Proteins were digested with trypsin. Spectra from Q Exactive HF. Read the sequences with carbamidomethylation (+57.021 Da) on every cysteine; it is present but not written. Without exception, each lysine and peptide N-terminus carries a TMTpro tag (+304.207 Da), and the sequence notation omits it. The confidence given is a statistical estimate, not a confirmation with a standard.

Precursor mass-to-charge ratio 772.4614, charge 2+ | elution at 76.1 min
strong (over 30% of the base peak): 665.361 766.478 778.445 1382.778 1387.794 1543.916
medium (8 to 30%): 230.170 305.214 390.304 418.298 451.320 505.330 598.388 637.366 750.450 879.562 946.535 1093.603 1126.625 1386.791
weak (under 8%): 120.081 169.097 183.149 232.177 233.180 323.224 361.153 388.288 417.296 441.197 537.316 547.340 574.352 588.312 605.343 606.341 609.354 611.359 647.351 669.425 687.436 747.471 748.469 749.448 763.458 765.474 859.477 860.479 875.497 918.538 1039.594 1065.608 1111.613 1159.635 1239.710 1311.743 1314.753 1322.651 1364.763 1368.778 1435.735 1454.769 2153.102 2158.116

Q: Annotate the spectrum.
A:
451.320,y(1)
598.388,y(2)
669.425,y(3)
766.478,y(4)
879.562,y(5)
1039.594,y(6)
1126.625,y(7)
418.298,b(1)
505.330,b(2)
665.361,b(3)
778.445,b(4)
875.497,b(5)
946.535,b(6)
1093.603,b(7)
748.469,y(4)-H2O
749.448,y(4)-NH3
647.351,b(3)-H2O
390.304,a(1)
637.366,a(3)
750.450,a(4)
918.538,a(6)
1065.608,a(7)
763.458,prec-H2O^2
1543.916,prec
169.097,int(PA)
361.153,int(SCL)
120.081,imm. F
305.214,intact tag

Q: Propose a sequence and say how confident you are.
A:
1. LSCLPAFK [confident]

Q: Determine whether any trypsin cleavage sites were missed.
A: No.

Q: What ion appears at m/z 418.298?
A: At m/z 418.298: b(1), corresponding to the first residue (L), charge 1+.

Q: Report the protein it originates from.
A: Cytoplasmic dynein 1 heavy chain 1 (Dync1h1, P38650), residues 3936 to 3943 (other genes whose proteins hold it: 1).

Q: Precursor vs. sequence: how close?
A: Calculated m/z 772.4617 implies an error of -0.4 ppm.